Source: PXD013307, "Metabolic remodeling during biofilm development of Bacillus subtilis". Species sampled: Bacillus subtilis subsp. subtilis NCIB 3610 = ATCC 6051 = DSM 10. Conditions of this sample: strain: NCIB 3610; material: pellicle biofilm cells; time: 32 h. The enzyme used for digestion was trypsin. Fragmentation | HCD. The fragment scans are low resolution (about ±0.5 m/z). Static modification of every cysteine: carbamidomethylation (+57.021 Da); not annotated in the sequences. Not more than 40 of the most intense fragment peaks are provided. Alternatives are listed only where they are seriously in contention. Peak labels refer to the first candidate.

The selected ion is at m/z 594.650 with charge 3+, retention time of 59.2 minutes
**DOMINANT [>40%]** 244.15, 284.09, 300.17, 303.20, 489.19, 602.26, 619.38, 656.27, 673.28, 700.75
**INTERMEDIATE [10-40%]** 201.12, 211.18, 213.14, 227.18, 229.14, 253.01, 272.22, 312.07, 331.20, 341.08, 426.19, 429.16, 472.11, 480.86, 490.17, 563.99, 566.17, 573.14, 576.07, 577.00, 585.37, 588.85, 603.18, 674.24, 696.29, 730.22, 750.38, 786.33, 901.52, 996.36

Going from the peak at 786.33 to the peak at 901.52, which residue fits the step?
The spacing of 115.19 matches aspartate (D), whose residue mass is 115.03.

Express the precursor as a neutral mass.
1780.928 Da, obtained as 3 × (m/z − 1.00728).

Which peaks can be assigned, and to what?
- 303.20: y3
- 489.19: y4
- 602.26: y5
- 673.28: y6
- 786.33: y7
- 901.52: y8
- 563.99: y11²⁺
- 300.17: b2
- 656.27: b5
- 996.36: b9
- 229.14: y2-NH3
- 472.11: y4-NH3
- 588.85: parent-H2O³⁺
- 490.17: y4 isotope
- 603.18: y5 isotope
- 674.24: y6 isotope

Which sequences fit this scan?
WILDQPGADIALWGAR [confident]

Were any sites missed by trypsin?
Zero missed sites.

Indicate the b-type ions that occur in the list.
b2, b5 and b9.

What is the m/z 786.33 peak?
The peak at m/z 786.33 is the ion y7, which here means the last 7 residues (IALWGAR), charge 1+.